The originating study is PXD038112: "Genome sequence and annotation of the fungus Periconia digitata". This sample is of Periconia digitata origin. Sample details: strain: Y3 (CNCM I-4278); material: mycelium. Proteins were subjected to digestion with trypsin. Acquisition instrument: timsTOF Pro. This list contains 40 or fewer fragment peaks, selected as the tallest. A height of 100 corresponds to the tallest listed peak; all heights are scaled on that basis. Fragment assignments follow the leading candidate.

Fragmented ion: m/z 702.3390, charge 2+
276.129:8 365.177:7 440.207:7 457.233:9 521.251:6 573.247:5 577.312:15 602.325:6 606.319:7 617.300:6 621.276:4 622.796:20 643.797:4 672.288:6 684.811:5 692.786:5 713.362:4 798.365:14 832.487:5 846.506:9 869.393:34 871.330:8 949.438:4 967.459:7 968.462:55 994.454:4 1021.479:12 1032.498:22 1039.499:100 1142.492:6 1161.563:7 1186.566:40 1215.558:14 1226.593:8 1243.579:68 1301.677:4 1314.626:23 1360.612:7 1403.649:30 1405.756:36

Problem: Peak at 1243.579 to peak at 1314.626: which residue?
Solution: Between the peaks lies a gap of 71.047, matching alanine (A), for which the residue mass is 71.037.

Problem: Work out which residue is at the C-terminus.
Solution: That is alanine (A).

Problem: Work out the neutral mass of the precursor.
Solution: The m/z less the proton mass (1.00728), all multiplied by 2, is 1402.663 Da.

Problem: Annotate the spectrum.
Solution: 365.18 -> y4; 606.32 -> y7; 457.23 -> b4; 798.37 -> b7; 869.39 -> b8; 968.46 -> b9; 1039.50 -> b10; 1186.57 -> b11; 1243.58 -> b12; 1314.63 -> b13; 440.21 -> b4-17; 1021.48 -> b10-18

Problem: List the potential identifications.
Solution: KDVNPDEAVAFGAA - 99%

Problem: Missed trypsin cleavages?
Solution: Yes, 1: after K1.